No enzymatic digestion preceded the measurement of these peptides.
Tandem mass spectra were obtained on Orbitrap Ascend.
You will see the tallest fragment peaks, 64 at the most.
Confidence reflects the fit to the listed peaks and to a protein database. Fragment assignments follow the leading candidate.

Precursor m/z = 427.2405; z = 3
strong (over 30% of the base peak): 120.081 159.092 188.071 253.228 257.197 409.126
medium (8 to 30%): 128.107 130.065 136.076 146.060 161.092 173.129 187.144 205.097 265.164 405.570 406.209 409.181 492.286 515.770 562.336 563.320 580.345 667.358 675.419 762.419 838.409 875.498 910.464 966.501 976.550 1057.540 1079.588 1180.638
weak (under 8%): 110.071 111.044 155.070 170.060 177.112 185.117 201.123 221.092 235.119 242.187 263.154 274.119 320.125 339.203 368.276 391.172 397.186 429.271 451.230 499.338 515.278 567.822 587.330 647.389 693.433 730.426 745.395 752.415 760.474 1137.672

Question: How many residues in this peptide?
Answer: It contains 10 residues.

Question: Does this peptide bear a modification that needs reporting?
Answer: No.

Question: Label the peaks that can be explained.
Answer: 136.076 Imm-Y | 159.092 Imm-W | 173.129 a2 | 201.123 b2 | 205.097 y1 | 320.125 y2 | 838.409 y6 | 966.501 y7 | 1079.588 y8 | 1180.638 y9

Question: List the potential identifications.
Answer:
1. VTLKNKYLDW (99%)

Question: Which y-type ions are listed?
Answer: y1, y2, y6, y7, y8 and y9.